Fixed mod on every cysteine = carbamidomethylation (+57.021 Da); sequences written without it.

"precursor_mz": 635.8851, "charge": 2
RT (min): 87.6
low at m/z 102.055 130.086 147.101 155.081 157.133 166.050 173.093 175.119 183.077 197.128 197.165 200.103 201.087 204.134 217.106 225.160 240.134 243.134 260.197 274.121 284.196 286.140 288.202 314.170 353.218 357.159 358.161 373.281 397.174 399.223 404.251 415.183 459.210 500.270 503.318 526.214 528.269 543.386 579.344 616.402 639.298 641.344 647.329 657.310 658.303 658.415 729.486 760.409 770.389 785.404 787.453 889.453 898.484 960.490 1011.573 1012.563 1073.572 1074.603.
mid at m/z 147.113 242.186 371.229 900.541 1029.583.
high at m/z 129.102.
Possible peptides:
- LKELEDGLLLK (99%)
Modified residues: none
Molecular formula: C58H103N13O18
Explained intensity: 65%
Bonds covered: 10 of 10
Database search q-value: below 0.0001
Order not fixed by the main ion series: none
Ion assignments: immonium E 102.055; y1-H2O 129.102; y1-NH3 130.086; y1 147.113; b2-NH3 225.160; b2 242.186; y2 260.197; internal-GLL 284.196; internal-DGL 286.140; b3-H2O 353.218; internal-LED 358.161; b3 371.229; y3 373.281; internal-DGLL 399.223; internal-LEDG 415.183; internal-KELE 500.270; y5 543.386; y10++ 579.344; y6 658.415; b7 785.404; y7 787.453; b8 898.484; y8 900.541; b9 1011.573; y9-NH3 1012.563; y9 1029.583

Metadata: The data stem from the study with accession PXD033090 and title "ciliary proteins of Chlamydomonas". This one is from Chlamydomonas reinhardtii. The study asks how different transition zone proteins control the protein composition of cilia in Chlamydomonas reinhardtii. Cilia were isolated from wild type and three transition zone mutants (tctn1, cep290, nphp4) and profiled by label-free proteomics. Recorded for this sample: strain: 21gr (CC-1690, mt+); genotype: wild type; material: cilia. Proteolysis: trypsin. Instrument: Q Exactive HF; fragmentation: HCD.